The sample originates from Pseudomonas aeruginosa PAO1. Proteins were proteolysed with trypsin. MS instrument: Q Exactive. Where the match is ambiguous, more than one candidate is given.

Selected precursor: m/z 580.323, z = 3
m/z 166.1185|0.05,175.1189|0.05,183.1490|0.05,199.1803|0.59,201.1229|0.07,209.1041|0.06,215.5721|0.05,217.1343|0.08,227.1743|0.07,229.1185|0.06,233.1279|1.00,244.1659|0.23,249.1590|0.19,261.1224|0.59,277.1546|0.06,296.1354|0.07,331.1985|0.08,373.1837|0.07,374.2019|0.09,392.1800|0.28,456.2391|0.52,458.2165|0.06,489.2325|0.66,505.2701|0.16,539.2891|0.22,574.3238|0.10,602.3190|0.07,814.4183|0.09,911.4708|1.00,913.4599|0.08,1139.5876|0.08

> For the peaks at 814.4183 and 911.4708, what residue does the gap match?
The gap comes to 97.0525. The residue that fits is proline (P), residue mass 97.0528.

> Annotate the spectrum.
a2 199.1803
int LD-CO 201.1229
int HA 209.1041
b2 227.1743
int LD 229.1185
int PY-CO 233.1279
y2 244.1659
int YL-CO 249.1590
int PY 261.1224
int YL 277.1546
int HAS 296.1354
y3 331.1985
int PFQ 373.1837
int YLD 392.1800
y8++ 456.2391
int PYLD 489.2325
y5 539.2891
precursor-H2O+++ 574.3238
int PYLDI 602.3190
y7 814.4183
y8 911.4708
y10 1139.5876

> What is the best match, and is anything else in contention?
LLPYLDIPFQHASPK
How sure: 0.99

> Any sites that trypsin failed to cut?
Count: 0.

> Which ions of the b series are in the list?
b2.

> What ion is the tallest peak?
You are looking at y8 at m/z 911.4708, which corresponds to the last 8 residues (PFQHASPK), charge 1+.